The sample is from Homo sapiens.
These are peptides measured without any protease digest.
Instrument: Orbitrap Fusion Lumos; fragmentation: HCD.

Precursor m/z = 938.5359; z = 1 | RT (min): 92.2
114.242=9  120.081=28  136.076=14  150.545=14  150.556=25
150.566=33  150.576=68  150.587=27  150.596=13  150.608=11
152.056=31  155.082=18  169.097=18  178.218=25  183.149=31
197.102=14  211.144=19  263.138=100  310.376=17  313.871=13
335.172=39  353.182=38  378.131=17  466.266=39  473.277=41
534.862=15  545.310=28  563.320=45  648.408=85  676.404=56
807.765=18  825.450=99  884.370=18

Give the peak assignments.
263.138 → y2+ +PF
473.277 → y4+ +PL
825.450 → y8+
211.144 → b2+ +IP
466.266 → b5+ +GPT
563.320 → b6+ +P
676.404 → b7+ +L
545.310 → b6-H2O+
183.149 → a2+
648.408 → a7+
155.082 → internal PG
353.182 → internal PGPT
120.081 → Imm-F

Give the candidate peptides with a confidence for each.
IPGPTPLPF, probable; or ASPPLPLPF, outside chance

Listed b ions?
b2, b5, b6 and b7.

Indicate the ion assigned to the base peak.
m/z 263.138 corresponds to y2+, i.e. the last 2 residues (PF), charge 1+.